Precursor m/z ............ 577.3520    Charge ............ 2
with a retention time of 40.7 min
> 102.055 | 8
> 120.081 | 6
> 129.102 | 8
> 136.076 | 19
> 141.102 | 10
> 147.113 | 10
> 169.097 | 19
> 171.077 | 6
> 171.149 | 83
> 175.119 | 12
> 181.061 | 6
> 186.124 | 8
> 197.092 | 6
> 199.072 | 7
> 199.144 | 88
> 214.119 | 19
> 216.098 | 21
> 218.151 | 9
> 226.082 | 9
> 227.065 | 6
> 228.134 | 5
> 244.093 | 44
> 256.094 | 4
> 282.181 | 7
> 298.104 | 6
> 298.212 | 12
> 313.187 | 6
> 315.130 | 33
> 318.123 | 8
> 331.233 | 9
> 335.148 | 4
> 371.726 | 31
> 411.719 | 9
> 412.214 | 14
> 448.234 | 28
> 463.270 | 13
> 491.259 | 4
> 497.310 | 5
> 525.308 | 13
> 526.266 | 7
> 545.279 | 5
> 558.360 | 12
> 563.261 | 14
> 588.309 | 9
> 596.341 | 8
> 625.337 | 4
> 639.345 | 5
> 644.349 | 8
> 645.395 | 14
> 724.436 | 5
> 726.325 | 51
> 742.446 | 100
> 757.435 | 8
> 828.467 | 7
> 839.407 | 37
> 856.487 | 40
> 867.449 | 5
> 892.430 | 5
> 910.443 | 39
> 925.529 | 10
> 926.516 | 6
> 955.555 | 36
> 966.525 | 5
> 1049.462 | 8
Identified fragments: 147.11 y1+ | 218.15 y2+ | 331.23 y3+ | 558.36 y6+ | 645.40 y7+ | 742.45 y8+ | 371.73 y8++ | 856.49 y9+ | 955.56 y10+ | 199.14 b2+ | 298.21 b3+ | 596.34 b6+ | 129.10 y1-H2O+ | 724.44 y8-H2O+ | 171.15 a2+ | 186.12 int. VN-CO | 214.12 int. VN | 313.19 int. VVN
Candidate: VVVNPSGGLIAK
Certainty: high, 99%
Other candidates: none found
Theoretical neutral mass: 1152.6867 Da
Share of listed intensity explained: 47%
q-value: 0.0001
Order not shown by the fragments: G7-L9
Likely co-fragmented peptide: AGVPALVFNHK, charge 2, m/z 576.83; its peaks: 228.13 b3+ | 545.28 y4+ | 644.35 y5+ | 757.44 y6+ | 828.47 y7+ | 925.53 y8+

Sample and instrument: Proteins were digested with trypsin. Data were collected with HCD fragmentation on Q Exactive.